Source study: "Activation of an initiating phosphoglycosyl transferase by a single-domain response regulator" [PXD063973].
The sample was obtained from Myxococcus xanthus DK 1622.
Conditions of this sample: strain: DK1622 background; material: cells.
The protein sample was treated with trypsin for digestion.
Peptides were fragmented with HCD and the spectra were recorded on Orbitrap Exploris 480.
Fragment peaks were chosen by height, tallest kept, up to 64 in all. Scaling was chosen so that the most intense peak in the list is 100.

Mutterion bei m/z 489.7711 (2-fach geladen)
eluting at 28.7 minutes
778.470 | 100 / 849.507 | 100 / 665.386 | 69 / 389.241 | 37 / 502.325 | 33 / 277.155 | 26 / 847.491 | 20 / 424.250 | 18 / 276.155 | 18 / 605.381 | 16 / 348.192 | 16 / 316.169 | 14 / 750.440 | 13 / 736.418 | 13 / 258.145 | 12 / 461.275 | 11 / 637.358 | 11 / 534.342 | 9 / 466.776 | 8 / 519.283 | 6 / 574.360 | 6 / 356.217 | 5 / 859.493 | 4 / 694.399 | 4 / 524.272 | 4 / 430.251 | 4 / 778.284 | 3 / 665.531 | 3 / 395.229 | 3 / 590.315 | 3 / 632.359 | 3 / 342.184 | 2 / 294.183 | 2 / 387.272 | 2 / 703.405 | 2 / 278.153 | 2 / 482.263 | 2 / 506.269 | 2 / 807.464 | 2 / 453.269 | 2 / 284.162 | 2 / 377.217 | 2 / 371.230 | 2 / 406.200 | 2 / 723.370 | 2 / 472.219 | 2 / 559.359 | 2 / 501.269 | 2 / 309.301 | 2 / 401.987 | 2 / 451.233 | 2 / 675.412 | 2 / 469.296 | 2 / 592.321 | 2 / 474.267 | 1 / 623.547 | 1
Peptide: MPLLETFK
ID confidence: firm
Modified residues: none; Elemental formula: C46H75N9O12S; Share of listed intensity explained: 16%; Backbone bonds with an ion: 6 of 7; Species: Myxococcus xanthus; Precursor neutral mass: 977.528 Da; Cleavage: one end was not made by the enzyme; Order taken from the database: F7-K8
Ions assigned:
778.470 | 100 [none] / 849.507 | 100 [none] / 665.386 | 69 [none] / 389.241 | 37 [none] / 502.325 | 33 [none] / 277.155 | 26 [y2-NH3] / 847.491 | 20 [y7] / 424.250 | 18 [y7^2] / 276.155 | 18 [none] / 605.381 | 16 [none] / 348.192 | 16 [none] / 316.169 | 14 [none] / 750.440 | 13 [y6] / 736.418 | 13 [none] / 258.145 | 12 [none] / 461.275 | 11 [none] / 637.358 | 11 [y5] / 534.342 | 9 [none] / 466.776 | 8 [none] / 519.283 | 6 [none] / 574.360 | 6 [none] / 356.217 | 5 [none] / 859.493 | 4 [none] / 694.399 | 4 [none] / 524.272 | 4 [y4] / 430.251 | 4 [none] / 778.284 | 3 [none] / 665.531 | 3 [none] / 395.229 | 3 [y3] / 590.315 | 3 [none] / 632.359 | 3 [none] / 342.184 | 2 [b3] / 294.183 | 2 [y2] / 387.272 | 2 [none] / 703.405 | 2 [none] / 278.153 | 2 [none] / 482.263 | 2 [none] / 506.269 | 2 [none] / 807.464 | 2 [none] / 453.269 | 2 [none] / 284.162 | 2 [none] / 377.217 | 2 [y3-H2O] / 371.230 | 2 [none] / 406.200 | 2 [none] / 723.370 | 2 [none] / 472.219 | 2 [none] / 559.359 | 2 [none] / 501.269 | 2 [none] / 309.301 | 2 [none] / 401.987 | 2 [none] / 451.233 | 2 [none] / 675.412 | 2 [none] / 469.296 | 2 [none] / 592.321 | 2 [none] / 474.267 | 1 [none] / 623.547 | 1 [none]